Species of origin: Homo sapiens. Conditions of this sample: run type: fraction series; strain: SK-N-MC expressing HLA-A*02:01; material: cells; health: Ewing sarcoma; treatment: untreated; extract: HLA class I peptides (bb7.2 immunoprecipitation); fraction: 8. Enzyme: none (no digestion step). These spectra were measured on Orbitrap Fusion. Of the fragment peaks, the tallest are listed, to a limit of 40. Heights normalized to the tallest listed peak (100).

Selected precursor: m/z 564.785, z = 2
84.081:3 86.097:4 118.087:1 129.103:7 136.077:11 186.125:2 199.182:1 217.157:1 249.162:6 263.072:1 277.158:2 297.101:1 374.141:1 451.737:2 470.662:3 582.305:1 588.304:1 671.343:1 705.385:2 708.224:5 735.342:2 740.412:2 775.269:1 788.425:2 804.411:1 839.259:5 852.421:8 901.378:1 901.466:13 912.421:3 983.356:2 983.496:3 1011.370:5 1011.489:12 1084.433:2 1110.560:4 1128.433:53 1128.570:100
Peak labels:
84.081	imm(K-NH3)
86.097	imm(L/I)
118.087	y1
136.077	imm(Y)
217.157	y2
249.162	a2
277.158	b2
705.385	y7
788.425	y8-CH4SO
852.421	y8
912.421	b8
983.496	a9
1011.489	b9
1128.570	prec
Proposed peptide: YLM[+15.9949]DTSGKVV
Confidence in the match: strong
PTMs: oxidation on M3
Elemental formula: C49H81N11O17S
Theoretical neutral mass: 1127.5533 Da
Share of listed intensity explained: 57%
Backbone bonds with an ion: 4 of 9
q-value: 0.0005
Source protein: Replication protein A 70 kDa DNA-binding subunit (RPA1, P27694)
Taxon: Homo sapiens